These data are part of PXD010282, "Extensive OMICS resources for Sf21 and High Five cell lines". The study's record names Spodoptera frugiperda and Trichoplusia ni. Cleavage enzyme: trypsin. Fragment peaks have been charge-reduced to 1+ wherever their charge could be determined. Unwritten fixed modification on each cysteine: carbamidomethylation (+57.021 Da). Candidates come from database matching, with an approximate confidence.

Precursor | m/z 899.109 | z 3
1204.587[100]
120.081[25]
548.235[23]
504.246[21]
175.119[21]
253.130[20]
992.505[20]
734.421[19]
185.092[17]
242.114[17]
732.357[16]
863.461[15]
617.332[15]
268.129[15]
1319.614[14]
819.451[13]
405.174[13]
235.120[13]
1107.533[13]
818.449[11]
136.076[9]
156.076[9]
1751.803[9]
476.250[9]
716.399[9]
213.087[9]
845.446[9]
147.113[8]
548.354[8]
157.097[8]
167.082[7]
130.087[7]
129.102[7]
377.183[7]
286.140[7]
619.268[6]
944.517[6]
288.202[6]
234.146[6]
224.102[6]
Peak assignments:
  120.081 imm(F)
  136.076 imm(Y)
  157.097 internal-PS-CO
  167.082 internal-PS-H2O
  175.119 y1
  185.092 internal-PS
  213.087 internal-DP
  224.102 internal-PGS-H2O
  242.114 internal-PGS
  268.129 internal-PST-H2O
  286.140 internal-PST
  288.202 y2
  405.174 internal-PGSY
  504.246 internal-PGSYV
  548.235 internal-PSTFD
  548.354 y4
  617.332 internal-PGSYVI
  732.357 b7
  734.421 y6
  845.446 b8
  863.461 y7
  944.517 b9
  992.505 y8
  1107.533 y9
  1204.587 y10
  1319.614 y11
  1751.803 y15
Candidate: LDPGSYVIVPSTFDPDEEGEFLLR, 98%
Modifications: none
Theoretical neutral mass: 2694.3065 Da
Bonds covered: 12 of 23
Neutral mass: 2694.305 Da
Order not shown by the fragments: L1-V7, P10-F13, G19-E20, F21-L22